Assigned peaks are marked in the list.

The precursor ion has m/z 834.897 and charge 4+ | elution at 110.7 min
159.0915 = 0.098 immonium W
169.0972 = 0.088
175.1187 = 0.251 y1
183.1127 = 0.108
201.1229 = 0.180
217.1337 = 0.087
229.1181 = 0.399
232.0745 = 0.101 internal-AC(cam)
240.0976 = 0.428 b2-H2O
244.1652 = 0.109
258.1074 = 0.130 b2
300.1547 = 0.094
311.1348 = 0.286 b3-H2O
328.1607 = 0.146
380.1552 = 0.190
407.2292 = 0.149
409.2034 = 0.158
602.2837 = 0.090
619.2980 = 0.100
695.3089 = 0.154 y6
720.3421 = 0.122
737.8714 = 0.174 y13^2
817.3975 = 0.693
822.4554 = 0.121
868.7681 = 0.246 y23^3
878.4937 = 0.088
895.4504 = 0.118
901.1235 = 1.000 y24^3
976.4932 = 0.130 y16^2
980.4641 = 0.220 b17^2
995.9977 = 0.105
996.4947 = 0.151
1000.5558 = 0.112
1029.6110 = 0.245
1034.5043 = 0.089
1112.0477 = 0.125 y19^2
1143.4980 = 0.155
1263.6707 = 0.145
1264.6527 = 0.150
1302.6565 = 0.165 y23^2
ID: EQAC(cam)FPPGNLGVDKYWPVVNRVDNAYGDR - high
Mods: carbamidomethylation on C4
Molecular formula: C148H218N42O45S
Matched intensity: 46%
Cleavages seen: 9 of 28
Residues whose order the peaks leave open: E1-Q2, A3-F5, P7-L10, G11-D13, K14-W16, V18-D23, N24-D28

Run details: The study's record names Alteromonas macleodii and Ruegeria pomeroyi DSS-3. Recorded for this sample: strain: DSS-3; material: cells; medium: glucose + acetate. Digestion was done with trypsin. The measurements were made on Orbitrap Fusion.